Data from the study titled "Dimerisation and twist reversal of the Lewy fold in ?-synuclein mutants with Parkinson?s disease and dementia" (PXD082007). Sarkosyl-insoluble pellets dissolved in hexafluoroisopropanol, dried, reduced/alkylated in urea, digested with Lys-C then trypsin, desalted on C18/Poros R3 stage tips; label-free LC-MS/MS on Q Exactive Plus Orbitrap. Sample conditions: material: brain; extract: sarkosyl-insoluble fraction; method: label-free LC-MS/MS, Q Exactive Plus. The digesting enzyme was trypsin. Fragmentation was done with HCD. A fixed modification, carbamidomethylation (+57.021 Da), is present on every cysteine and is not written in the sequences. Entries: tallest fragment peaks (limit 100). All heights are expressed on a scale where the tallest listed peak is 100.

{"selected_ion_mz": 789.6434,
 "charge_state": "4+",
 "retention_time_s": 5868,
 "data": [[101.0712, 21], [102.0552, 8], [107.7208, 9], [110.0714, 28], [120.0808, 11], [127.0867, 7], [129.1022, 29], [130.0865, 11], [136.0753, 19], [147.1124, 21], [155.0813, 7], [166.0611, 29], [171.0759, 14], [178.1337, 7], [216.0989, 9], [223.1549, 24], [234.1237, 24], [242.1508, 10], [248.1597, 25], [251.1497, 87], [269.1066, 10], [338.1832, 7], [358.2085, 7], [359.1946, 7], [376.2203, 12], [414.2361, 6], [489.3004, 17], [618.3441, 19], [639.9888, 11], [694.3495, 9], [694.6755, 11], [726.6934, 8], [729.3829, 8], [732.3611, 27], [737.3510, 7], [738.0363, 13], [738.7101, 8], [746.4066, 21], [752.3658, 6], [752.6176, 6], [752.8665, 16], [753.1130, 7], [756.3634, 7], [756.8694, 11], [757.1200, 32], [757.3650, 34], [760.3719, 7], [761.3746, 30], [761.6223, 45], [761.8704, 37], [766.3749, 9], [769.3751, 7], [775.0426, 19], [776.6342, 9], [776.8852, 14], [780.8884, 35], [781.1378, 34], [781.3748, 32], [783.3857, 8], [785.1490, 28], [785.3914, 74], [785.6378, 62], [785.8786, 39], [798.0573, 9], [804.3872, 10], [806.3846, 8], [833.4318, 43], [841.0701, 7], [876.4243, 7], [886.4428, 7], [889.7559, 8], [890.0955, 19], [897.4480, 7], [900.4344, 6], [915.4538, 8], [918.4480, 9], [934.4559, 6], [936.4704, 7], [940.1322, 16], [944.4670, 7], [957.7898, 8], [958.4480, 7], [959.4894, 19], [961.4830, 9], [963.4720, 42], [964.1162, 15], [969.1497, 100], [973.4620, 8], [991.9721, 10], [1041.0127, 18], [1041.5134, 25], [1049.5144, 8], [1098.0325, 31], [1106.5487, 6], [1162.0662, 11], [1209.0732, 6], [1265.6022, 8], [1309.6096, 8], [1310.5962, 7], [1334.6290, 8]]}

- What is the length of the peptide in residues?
  The peptide is 25 residues long.

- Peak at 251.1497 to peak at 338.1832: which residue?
  A difference of 87.0335 is observed; it matches serine (S), residue mass 87.0320.

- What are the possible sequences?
  LHSQIRQLQHDREEFYNQSQELQTK - 0.99

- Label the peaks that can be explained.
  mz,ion
969.1497,y23^3
251.1497,b2
785.3914,precursor-17^4
785.6378,precursor-17^4 M+1
761.6223,y24^4 M+1
833.4318,y7
761.8704,y24^4 M+2
1098.0325,b17^2
761.3746,y24^4
129.1022,y1-18
785.1490,precursor-18^4
110.0714,immonium H
732.3611,b17^3
248.1597,y2
1041.5134,b16^2 M+1
223.1549,a2
147.1124,y1
746.4066,y6
101.0712,immonium Q
959.4894,b15^2
775.0426,b18^3
136.0753,immonium Y
618.3441,y5
890.0955,b21^3 M+1
1041.0127,b16^2
489.3004,y4
940.1322,y22^3
376.2203,y3
639.9888,b15^3
120.0808,immonium F
1162.0662,b18^2
130.0865,y1-17
242.1508,internal-QI
694.3495,b16^3
961.4830,y8
216.0989,internal-SQ
889.7559,b21^3
102.0552,immonium E
729.3829,y6-17
897.4480,y21^3
359.1946,y3-17
944.4670,y8-17
358.2085,y3-18
338.1832,b3
900.4344,y14^2